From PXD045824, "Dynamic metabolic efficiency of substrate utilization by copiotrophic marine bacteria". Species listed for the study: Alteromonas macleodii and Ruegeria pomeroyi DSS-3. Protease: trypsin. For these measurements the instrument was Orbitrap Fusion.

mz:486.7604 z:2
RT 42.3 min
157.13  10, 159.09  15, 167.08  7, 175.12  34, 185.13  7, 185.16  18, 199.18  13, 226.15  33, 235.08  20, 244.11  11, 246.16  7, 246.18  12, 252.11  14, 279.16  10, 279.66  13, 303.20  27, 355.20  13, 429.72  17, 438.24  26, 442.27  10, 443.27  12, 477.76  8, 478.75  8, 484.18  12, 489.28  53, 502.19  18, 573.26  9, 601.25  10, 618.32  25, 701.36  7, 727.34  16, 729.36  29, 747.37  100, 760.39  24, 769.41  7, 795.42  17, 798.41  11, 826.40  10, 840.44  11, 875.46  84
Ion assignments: 159.09 immonium W | 226.15 b2 | 244.11 int. WG | 246.18 y2 | 303.20 y3 | 355.20 b3 | 429.72 y7-NH3^2 | 438.24 y7^2 | 489.28 y4 | 502.19 int. EEWG | 573.26 int. KEEW | 618.32 y5 | 727.34 b6 | 729.36 y6-H2O | 747.37 y6 | 798.41 a7 | 826.40 b7 | 875.46 y7
Sequences that fit:
* PKEEWGVK, 99%
PTMs: none
Share of listed intensity explained: 65%
Cleavages seen: 7 of 7
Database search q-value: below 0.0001
Species: Ruegeria pomeroyi
Precursor neutral mass: 971.506 Da